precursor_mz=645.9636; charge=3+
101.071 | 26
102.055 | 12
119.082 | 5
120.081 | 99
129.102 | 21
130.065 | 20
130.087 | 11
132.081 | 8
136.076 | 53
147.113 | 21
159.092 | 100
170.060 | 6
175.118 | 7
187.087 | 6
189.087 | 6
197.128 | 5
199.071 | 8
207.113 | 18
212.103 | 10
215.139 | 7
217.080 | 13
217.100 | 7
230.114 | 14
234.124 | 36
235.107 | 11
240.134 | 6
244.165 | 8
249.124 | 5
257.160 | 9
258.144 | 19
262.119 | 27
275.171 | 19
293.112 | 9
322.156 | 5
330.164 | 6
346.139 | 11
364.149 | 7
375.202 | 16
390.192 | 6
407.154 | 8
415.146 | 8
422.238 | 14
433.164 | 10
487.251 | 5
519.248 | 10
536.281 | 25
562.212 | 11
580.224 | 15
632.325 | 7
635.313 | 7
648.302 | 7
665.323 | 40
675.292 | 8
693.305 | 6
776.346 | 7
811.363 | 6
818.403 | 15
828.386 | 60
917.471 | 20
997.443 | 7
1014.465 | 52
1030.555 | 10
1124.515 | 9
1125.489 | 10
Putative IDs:
1. FSESEITQWYENFQK [firm]
Mods: none
Calculated monoisotopic mass: 1934.8687 Da
Explained intensity: 81%
Bonds covered: 11 of 14
Measured neutral mass: 1934.869 Da
Annotated peaks: 147.113 [y1] | 275.171 [y2] | 422.238 [y3] | 536.281 [y4] | 665.323 [y5] | 828.386 [y6] | 1014.465 [y7] | 235.107 [b2] | 364.149 [b3] | 580.224 [b5] | 693.305 [b6] | 129.102 [y1-H2O] | 130.087 [y1-NH3] | 257.160 [y2-H2O] | 258.144 [y2-NH3] | 648.302 [y5-NH3] | 811.363 [y6-NH3] | 997.443 [y7-NH3] | 1124.515 [y8-H2O] | 1125.489 [y8-NH3] | 346.139 [b3-H2O] | 562.212 [b5-H2O] | 675.292 [b6-H2O] | 776.346 [b7-H2O] | 207.113 [a2] | 189.087 [int. SE-CO] | 197.128 [int. IT-H2O] | 199.071 [int. SE-H2O] | 212.103 [int. TQ-H2O] | 215.139 [int. IT] | 217.080 [int. SE] | 230.114 [int. TQ] | 234.124 [int. NF-CO] | 262.119 [int. NF] | 293.112 [int. YE] | 330.164 [int. SEI] | 407.154 [int. YEN] | 101.071 [Q immonium] | 102.055 [E immonium] | 120.081 [F immonium] | 136.076 [Y immonium] | 159.092 [W immonium]

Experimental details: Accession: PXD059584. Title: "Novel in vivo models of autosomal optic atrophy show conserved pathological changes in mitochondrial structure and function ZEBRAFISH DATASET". The biological material was derived from Danio rerio. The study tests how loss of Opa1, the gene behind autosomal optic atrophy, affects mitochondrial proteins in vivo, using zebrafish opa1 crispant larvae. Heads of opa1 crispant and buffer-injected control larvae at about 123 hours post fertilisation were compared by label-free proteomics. The protein sample was treated with trypsin for digestion. Note that the instrument was Q Exactive. Fragments with a clear isotope pattern were recalculated as singly charged ions.